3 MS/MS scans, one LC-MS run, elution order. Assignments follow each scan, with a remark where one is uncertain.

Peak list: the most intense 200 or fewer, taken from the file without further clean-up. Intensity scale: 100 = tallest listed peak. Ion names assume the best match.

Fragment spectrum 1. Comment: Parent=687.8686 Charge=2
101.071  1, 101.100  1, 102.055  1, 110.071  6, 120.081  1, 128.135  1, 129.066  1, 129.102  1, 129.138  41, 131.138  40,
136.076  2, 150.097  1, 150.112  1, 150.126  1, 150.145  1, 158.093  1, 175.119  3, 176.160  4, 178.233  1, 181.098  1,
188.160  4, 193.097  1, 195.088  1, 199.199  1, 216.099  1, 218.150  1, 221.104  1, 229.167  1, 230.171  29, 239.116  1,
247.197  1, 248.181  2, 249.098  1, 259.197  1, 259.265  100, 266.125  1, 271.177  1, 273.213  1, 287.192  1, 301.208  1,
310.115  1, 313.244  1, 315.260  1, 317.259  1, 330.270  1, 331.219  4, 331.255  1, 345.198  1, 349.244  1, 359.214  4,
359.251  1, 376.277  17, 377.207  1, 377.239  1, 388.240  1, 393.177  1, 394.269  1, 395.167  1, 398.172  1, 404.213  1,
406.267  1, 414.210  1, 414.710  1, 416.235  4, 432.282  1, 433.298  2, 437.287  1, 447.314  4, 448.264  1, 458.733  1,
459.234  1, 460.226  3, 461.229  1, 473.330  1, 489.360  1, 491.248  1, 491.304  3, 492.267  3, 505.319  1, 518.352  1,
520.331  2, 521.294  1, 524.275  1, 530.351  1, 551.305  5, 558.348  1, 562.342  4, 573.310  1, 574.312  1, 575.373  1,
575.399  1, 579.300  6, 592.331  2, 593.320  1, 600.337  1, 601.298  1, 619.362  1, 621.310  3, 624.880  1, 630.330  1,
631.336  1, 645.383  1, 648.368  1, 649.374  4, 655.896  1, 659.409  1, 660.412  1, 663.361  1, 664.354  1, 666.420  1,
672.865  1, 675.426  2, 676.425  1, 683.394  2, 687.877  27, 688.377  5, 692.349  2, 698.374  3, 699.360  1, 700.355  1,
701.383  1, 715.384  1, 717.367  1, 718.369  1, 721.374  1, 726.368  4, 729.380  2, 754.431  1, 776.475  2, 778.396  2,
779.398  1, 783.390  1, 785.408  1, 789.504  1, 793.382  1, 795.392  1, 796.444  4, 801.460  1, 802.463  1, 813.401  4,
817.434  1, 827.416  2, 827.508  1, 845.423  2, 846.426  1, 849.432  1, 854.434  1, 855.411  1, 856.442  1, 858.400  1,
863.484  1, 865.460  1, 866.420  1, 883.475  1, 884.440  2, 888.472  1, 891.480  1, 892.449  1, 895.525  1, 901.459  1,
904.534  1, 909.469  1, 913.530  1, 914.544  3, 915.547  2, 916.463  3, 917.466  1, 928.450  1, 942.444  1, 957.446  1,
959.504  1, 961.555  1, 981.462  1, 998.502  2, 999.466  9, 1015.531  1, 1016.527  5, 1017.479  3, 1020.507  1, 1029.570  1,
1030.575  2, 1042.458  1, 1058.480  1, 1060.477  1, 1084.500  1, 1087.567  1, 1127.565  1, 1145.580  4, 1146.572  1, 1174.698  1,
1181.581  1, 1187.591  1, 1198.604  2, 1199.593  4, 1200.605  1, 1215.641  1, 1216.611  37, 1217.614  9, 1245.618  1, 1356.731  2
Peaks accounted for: 376.277 is y1 +K(+229.16), 491.304 is y2 +D, 562.342 is y3 +A, 649.374 is y4 +S, 796.444 is y5 +F, 959.504 is y6 +Y, 1016.527 is y7 +G, 359.214 is b1 +(+229.16)-E, 416.235 is b2 +G, 579.300 is b3 +Y, 726.368 is b4 +F, 813.401 is b5 +S, 884.440 is b6 +A, 999.466 is b7 +D, 359.251 is y1-NH3, 795.392 is b5-H2O, 866.420 is b6-H2O, 981.462 is b7-H2O, 331.219 is a1, 388.240 is a2, 551.305 is a3, 698.374 is a4, 785.408 is a5, 856.442 is a6, 398.172 is internal YFS, 102.055 is immonium E, 120.081 is immonium F, 136.076 is immonium Y, 230.171 is tag ion, 128.135 is tag reporter, 129.138 is tag reporter, 131.138 is tag reporter
Best match: (+229.16)-EGYFSADK(+229.16) (95%)

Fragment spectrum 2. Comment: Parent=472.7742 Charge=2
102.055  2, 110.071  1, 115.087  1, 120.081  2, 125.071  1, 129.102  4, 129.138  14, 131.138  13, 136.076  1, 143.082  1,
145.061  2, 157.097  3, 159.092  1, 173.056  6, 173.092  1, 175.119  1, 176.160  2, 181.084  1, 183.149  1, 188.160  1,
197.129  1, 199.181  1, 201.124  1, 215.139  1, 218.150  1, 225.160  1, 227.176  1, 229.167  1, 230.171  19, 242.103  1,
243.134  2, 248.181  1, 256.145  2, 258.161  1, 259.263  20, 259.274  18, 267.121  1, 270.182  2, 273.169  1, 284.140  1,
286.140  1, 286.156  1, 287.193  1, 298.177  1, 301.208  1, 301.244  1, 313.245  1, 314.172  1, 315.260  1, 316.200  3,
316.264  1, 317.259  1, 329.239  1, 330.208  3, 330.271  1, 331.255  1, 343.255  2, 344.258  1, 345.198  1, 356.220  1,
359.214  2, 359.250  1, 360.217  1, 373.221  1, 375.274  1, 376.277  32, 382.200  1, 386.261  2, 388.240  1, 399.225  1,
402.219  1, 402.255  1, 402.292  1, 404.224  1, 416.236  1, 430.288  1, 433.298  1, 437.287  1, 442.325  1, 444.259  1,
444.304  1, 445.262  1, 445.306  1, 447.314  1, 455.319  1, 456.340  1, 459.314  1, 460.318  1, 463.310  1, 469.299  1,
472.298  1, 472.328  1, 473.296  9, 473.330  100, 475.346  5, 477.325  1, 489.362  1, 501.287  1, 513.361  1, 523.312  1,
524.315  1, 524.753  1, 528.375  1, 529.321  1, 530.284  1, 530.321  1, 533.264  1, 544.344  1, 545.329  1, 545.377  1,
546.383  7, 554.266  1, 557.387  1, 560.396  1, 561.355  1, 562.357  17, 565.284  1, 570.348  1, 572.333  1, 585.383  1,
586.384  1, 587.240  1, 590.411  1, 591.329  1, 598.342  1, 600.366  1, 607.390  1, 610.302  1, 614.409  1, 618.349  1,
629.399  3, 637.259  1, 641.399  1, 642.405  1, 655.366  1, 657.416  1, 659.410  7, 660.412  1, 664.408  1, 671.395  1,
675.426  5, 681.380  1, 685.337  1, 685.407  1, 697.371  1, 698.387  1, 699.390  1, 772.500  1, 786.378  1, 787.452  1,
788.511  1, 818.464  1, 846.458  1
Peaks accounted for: none made
Best match: unknown

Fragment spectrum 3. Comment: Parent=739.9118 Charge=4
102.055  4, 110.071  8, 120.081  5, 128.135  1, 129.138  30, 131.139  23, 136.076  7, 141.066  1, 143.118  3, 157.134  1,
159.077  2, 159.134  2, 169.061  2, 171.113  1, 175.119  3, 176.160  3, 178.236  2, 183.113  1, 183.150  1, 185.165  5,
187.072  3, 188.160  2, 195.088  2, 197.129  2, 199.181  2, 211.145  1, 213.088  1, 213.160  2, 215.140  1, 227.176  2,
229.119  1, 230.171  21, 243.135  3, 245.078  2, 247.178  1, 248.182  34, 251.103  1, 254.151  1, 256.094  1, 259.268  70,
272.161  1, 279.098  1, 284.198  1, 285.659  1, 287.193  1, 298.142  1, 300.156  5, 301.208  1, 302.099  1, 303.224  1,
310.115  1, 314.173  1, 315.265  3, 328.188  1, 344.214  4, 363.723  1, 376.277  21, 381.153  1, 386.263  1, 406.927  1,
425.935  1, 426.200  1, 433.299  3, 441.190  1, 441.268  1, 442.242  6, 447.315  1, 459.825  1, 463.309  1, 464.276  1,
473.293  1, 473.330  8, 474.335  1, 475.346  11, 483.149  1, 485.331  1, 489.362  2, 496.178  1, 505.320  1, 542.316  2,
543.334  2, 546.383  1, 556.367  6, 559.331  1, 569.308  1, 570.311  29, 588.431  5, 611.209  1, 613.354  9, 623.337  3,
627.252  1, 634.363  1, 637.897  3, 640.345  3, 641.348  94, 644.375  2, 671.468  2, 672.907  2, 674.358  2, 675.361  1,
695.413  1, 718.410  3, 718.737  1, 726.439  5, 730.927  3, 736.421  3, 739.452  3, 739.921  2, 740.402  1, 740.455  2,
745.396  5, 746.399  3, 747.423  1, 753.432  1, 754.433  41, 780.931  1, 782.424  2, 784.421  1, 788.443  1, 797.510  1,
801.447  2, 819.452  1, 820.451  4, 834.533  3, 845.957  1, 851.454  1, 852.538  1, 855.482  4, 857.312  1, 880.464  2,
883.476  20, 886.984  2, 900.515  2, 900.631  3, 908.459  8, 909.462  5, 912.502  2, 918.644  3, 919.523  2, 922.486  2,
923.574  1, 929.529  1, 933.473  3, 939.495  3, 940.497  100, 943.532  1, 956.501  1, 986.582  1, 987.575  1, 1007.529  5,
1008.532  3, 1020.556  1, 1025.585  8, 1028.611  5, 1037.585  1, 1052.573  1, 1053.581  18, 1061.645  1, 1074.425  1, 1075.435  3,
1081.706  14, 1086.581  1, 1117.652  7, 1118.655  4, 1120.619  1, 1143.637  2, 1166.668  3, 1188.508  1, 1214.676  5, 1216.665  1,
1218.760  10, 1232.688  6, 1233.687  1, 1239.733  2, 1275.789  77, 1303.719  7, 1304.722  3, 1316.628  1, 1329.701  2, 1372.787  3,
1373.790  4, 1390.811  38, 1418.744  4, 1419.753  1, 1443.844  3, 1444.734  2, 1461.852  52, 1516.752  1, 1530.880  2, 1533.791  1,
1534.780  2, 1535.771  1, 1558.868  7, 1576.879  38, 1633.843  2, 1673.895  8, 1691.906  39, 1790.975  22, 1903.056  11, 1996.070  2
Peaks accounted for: none made
Best match: no confident match

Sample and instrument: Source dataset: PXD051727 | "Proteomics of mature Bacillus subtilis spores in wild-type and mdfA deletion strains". Species sampled: Bacillus subtilis PY79. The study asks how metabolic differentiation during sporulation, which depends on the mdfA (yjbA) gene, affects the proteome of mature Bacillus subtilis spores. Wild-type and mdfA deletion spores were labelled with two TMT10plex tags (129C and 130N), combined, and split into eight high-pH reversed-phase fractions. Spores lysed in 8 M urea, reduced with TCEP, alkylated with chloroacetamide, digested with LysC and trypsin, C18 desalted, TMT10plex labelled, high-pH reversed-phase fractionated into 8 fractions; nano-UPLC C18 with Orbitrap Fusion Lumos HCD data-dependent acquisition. Sample conditions: strain: PY79; material: mature spores; extract: high pH reversed-phase peptide fraction; fraction: 3. Protein digestion was performed with trypsin.